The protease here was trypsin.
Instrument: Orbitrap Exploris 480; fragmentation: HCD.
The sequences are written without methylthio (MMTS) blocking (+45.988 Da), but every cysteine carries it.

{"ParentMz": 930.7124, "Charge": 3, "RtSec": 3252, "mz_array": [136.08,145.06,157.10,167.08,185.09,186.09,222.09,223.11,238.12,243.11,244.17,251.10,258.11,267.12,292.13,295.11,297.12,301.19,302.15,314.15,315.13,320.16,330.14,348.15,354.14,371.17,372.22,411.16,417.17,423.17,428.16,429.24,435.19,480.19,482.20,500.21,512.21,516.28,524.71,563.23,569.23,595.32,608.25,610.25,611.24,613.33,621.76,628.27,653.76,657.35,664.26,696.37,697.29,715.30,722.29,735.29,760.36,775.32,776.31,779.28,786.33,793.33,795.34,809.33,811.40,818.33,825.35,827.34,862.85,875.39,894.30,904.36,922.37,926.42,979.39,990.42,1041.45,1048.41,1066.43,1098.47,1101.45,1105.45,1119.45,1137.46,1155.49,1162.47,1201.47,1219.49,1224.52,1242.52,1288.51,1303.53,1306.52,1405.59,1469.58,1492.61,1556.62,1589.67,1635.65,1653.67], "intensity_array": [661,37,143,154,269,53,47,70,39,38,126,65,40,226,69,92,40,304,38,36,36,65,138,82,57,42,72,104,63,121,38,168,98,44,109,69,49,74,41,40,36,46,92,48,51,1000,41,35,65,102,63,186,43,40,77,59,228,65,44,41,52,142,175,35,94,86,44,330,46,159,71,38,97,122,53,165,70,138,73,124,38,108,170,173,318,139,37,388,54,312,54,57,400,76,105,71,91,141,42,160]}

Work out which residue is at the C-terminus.
K, that is, lysine.

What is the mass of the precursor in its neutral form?
Neutral mass: 2789.115 Da; formula: (m/z − 1.00728) × 3.

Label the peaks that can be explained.
y7 613.33
Y immonium 136.08
y14 1306.52
y13 1219.49
y17^2+ 827.34
y13-CH4SO 1155.49
y14-CH4SO 1242.52
y3 301.19
internal PS 185.09
y8 760.36
a2 267.12
y8-CH4SO 696.37
y17-CH4SO^2+ 795.34
b13 1137.46
b13-H2O 1119.45
y5 429.24
y10 990.42
y17 1653.67
y9 875.39
internal PS-H2O 167.08
internal PS-CO 157.10
b9 793.33
y17-CH4SO 1589.67
y12 1162.47
b12-H2O 1048.41
internal PSY-H2O 330.14
y2 244.17
y12-CH4SO 1098.47
y10-CH4SO 926.42
b3 423.17
y11 1105.45
y15 1469.58
internal PSYS 435.19
b10 922.37
y9-CH4SO 811.40
b6 608.25
b2 295.11
y16 1556.62
y17-H2O^2+ 818.33
internal PSY 348.15
b8 722.29
y15-CH4SO 1405.59
y6 516.28
b12 1066.43
y4 372.22
y16-CH4SO 1492.61
internal SY-CO 223.11
y11-CH4SO 1041.45
internal YQ 292.13
y14^2+ 653.76
internal SY 251.10
b9-H2O 775.32
y15^2+ 735.29
b15-H2O 1303.53
y14-H2O 1288.51
internal QG 186.09
b11 979.39
y13^2+ 610.25
y18^2+ 862.85
y7-H2O 595.32
b4 480.19
y17-H2O 1635.65
y14-CH4SO^2+ 621.76
internal GAE 258.11
internal QGG 243.11
b10-H2O 904.36
internal GS 145.06
y13-H2O 1201.47
internal QGGA 314.15
internal GGAE 315.13

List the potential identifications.
  MYQGGAGGAEGSAPSYSGGDDDM(+15.99)PSGAGPK (confidence 99%)

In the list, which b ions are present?
b2, b3, b4, b6, b8, b9, b10, b11, b12 and b13.

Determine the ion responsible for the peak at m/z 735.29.
The identity of the m/z 735.29 peak is y15^2+: the last 15 residues (YSGGDDDMPSGAGPK), charge 2+.

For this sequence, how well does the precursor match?
The m/z calculates to 930.7133, so the error is -1.0 ppm.

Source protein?
Uncharacterized protein (AXG93_3506s1130, A0A176VKF2), residues 616 to 645.